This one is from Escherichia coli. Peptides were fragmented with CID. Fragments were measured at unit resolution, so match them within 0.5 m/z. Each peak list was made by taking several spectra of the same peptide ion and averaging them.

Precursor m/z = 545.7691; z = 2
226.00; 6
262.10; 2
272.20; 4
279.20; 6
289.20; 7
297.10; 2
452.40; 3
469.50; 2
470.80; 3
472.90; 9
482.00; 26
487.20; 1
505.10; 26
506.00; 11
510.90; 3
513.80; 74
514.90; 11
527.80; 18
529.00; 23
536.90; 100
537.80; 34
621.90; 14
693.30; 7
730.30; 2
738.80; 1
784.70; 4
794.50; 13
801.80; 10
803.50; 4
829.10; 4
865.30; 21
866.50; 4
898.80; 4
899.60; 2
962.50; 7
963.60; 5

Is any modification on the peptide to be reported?
Yes, record oxidation on M7.

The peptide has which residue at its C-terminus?
Arginine [R].

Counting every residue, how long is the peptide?
10 amino acid residues.

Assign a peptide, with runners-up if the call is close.
KPATAGM[Oxidation]ENR
Certainty: 99%

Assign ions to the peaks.
272.20	y2-NH3
279.20	b3-H2O
289.20	y2
297.10	b3
452.40	b5-NH3
469.50	b5
472.90	y9-H2O++
482.00	y9++
536.90	prec-H2O++
693.30	y6
794.50	y7
865.30	y8
962.50	y9
963.60	y9 iso1

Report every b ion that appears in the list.
b3 and b5.

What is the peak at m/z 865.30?
Peak m/z 865.30 -> y8: the last 8 residues (ATAGMENR), charge 1+.

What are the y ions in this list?
y2, y6, y7, y8 and y9.